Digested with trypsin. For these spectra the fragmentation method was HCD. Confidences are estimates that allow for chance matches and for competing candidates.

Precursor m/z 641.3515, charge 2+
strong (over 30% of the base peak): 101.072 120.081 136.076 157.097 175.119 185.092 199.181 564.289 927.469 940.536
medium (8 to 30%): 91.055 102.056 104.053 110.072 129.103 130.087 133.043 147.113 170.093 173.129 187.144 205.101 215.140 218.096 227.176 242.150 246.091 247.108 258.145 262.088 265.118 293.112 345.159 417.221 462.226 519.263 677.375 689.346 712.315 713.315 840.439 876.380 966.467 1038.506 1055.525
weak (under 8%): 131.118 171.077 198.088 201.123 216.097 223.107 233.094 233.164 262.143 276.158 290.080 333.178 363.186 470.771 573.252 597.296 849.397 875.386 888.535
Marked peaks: 175.119 y(1) +R; 417.221 y(3) +NQ; 564.289 y(4) +F; 677.375 y(5) +L; 840.439 y(6) +Y; 927.469 y(7) +S; 1055.525 y(8) +Q; 227.176 b(2) +IL; 1038.506 y(8)-NH3; 519.263 y(8)-H2O++; 199.181 a(2); 101.072 immonium Q; 120.081 immonium F; 136.076 immonium Y
Top candidate: ILQSYLFNQR 99%
Modified residues: none
Theoretical neutral mass: 1280.6877 Da
Precursor mass error: +0.6 ppm
Bonds covered: 7 of 9
Measured neutral mass: 1280.688 Da